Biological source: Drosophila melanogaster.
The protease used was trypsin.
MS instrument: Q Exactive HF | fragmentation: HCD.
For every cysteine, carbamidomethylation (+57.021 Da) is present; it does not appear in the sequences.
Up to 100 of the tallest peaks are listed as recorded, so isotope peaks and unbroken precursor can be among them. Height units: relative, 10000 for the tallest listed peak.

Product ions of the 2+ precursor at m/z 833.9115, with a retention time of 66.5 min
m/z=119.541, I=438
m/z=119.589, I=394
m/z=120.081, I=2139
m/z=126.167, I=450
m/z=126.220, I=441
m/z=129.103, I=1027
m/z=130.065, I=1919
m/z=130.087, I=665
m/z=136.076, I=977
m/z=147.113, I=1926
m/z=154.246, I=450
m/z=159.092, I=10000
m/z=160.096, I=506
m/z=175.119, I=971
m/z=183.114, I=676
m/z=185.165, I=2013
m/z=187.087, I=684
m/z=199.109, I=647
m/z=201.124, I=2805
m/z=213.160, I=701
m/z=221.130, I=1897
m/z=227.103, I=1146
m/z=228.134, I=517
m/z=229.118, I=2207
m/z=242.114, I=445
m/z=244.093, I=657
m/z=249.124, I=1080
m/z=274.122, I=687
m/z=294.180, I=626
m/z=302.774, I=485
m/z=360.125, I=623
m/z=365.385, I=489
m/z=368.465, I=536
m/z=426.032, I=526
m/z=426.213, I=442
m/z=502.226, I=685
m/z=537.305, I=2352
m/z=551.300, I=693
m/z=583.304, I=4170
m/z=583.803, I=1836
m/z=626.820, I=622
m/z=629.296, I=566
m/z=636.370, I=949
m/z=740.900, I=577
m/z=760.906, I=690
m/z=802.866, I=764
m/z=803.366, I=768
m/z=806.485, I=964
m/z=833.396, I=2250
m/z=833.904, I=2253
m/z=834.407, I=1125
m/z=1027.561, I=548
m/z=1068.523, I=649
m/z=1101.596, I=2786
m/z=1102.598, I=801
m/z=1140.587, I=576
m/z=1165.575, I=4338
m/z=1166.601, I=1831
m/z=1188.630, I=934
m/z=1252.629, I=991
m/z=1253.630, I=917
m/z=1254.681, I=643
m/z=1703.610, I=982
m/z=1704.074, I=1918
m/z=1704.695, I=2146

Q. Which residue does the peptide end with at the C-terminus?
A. Lysine [K].

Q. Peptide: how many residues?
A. The peptide is 15 residues long.

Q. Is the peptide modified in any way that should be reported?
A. Yes, specifically oxidation on M7.

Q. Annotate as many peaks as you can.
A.
ion	m/z
F immonium	120.081
y1-H2O	129.103
y1-NH3	130.087
y1	147.113
W immonium	159.092
W immonium M+1	160.096
internal-LV-CO	185.165
a2	201.124
internal-LV	213.160
b2	229.118
y2	294.180
b4	502.226
y5	537.305
y11-CH4SO²⁺	551.300
y11²⁺	583.304
y11²⁺ M+1	583.803
y12²⁺	626.820
internal-PDM[Oxidation]GLV	629.296
y6	636.370
y8	806.485
p²⁺	833.904
p²⁺ M+1	834.407
y10	1068.523
y11-CH4SO	1101.596
y11-CH4SO M+1	1102.598
y11	1165.575
y12-CH4SO	1188.630
y12	1252.629
y12 M+1	1253.630

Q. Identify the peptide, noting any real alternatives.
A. EVWSPDM[Oxidation]GLVTAAFK, probability 99%

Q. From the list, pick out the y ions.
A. y1, y2, y5, y6, y8, y10, y11 and y12.

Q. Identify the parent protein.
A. long-chain-fatty-acid--CoA ligase (Acsl, A0A0B4KFE4), residues 694 to 708; number of other genes with the same peptide: 1.

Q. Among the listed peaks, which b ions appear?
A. b2 and b4.